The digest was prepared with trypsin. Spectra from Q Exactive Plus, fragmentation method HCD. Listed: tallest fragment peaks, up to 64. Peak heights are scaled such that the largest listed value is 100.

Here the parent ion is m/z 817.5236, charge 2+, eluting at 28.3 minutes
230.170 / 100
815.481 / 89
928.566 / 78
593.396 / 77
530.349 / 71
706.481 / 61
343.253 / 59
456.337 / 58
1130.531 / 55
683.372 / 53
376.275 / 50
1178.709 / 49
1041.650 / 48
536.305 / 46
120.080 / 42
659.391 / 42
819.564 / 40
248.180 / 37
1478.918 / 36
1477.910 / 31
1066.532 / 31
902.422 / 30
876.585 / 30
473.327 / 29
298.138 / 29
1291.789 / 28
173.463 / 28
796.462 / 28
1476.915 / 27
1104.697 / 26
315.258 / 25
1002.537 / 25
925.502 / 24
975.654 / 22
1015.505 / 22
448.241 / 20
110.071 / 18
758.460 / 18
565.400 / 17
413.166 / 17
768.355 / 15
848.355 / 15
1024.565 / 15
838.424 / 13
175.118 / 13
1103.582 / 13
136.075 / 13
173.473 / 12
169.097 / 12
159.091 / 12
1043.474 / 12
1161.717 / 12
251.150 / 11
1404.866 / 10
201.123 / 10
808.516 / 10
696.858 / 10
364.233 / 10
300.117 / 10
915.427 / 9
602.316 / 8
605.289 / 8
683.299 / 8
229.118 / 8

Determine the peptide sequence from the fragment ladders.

The precursor has m/z 817.5236 and charge 2+, which gives a neutral mass of 1633.033 Da.

y fragments, read from the C-terminus, starting with one water and one proton (19.018):
y1 376.275: +357.257 = K(+229.16)
y2 473.327: +97.052 = P
y3 530.349: +57.022 = G
y4 659.391: +129.042 = E
y5 758.460: +99.069 = V
y6 815.481: +57.021 = G
y7 928.566: +113.085 = L/I
y8 1041.650: +113.084 = L/I
y9 1178.709: +137.059 = H
y10 1291.789: +113.080 = L/I
Intact peptide (MH+) less the final y ion: 342.25 = L/I with the terminal +229.16

We read the b series from the N-terminus, starting from a proton (1.007):
b1 343.253: +342.246 = L/I with the terminal +229.16
b2 456.337: +113.084 = L/I
b3 593.396: +137.059 = H
b4 706.481: +113.085 = L/I
b5 819.564: +113.083 = L/I
b6 876.585: +57.021 = G
b7 975.654: +99.069 = V
b8 1104.697: +129.043 = E
b9 1161.717: +57.020 = G
The last b ion falls 454.31 short of MH+ minus water, which corresponds to possibly K(+229.16) + P

Record: peptide [TMT6plex]-ILHLLGVEGPK[TMT6plex], matched; mass 1633.033 Da, calculated. The masses do not tell L from I, so that choice is not read from the ladders.

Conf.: near certain, 99%
Ion assignments: 376.275 = y1, 473.327 = y2, 530.349 = y3, 659.391 = y4, 758.460 = y5, 815.481 = y6, 928.566 = y7, 1041.650 = y8, 1178.709 = y9, 1291.789 = y10, 343.253 = b1, 456.337 = b2, 593.396 = b3, 706.481 = b4, 819.564 = b5, 876.585 = b6, 975.654 = b7, 1104.697 = b8, 1161.717 = b9, 315.258 = a1, 565.400 = a3, 808.516 = parent-H2O++, 201.123 = int VE-CO, 229.118 = int VE, 251.150 = int LH, 364.233 = int LHL, 110.071 = H immonium, 230.170 = whole tag